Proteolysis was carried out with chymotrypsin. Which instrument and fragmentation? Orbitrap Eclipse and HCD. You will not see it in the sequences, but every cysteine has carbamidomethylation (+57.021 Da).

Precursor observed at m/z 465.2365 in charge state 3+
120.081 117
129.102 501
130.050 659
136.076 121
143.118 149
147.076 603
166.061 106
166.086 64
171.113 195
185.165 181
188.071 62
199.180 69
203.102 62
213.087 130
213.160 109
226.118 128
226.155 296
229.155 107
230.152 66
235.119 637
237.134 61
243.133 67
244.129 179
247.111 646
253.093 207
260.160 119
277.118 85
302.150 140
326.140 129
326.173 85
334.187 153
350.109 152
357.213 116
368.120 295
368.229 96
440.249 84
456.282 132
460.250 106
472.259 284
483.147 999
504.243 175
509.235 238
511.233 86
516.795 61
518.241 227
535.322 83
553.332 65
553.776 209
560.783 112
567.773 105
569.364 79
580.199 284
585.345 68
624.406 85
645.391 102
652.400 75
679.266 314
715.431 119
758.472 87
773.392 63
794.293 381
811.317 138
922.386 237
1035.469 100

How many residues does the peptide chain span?
Residue count: 12.

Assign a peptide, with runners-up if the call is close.
DDHDPVDKIVLQ
Probability correct: 99%

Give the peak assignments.
130.050: y1-NH3
147.076: y1
185.165: int. IV-CO
213.087: int. DP
213.160: int. IV
243.133: y2-NH3
244.129: int. DK
253.093: int. DH
260.160: y2
350.109: b3-H2O
357.213: int. DKI
368.120: b3
440.249: int. PVDK
456.282: y8 2+
483.147: b4
509.235: b9-H2O 2+
518.241: b9 2+
553.332: int. PVDKI
567.773: b10 2+
580.199: b5
652.400: int. PVDKIV
679.266: b6
715.431: y6
794.293: b7
922.386: b8
1035.469: b9

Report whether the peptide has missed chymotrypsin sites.
n = 1; after L11.

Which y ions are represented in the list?
y1, y2, y6 and y8.

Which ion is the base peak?
The ion b4 accounts for m/z 483.147: the first 4 residues (DDHD), charge 1+.